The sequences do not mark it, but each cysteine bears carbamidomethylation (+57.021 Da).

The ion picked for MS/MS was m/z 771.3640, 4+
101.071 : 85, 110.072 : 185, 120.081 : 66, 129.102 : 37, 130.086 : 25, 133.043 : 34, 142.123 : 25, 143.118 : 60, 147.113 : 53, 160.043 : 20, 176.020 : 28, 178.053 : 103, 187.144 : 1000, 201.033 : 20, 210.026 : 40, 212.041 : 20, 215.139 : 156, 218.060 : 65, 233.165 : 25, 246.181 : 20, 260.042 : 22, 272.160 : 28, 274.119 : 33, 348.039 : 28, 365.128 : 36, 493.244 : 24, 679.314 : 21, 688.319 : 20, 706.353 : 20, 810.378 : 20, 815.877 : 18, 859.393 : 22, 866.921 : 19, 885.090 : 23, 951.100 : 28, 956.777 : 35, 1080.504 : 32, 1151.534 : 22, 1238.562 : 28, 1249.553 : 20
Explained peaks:
- y1 +K, 147.113
- y2 +V, 246.181
- y4 +SC, 493.244
- y6 +VN, 706.353
- y10, 1080.504
- y11 +A, 1151.534
- y12 +S, 1238.562
- y13(2+) +H, 688.319
- y15(2+) +PF, 810.378
- y16(2+) +L, 866.921
- y26(3+), 956.777
- b2 +TL, 215.139
- b3 +G, 272.160
- y1-18, 129.102
- y1-17, 130.086
- y13-18(2+), 679.314
- a2, 187.144
- internal GC, 218.060
- internal GCF, 365.128
- imm(H), 110.072
- imm(F), 120.081
- imm(C(cam)), 133.043
Best match: TLGCFIDTGNRDLPFHSAGTTDVNSCVK, highly likely, 90%
Modifications: only the fixed ones; Formula: C130H204N38O45S2; Monoisotopic mass: 3081.4284 Da

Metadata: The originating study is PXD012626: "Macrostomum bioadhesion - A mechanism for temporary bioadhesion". Sampled organism(s): Macrostomum lignano. The sample: strain: DV1; material: adhesive footprints. Digestion enzyme: trypsin. The mass spectrometer used was Q Exactive, with HCD as the fragmentation method.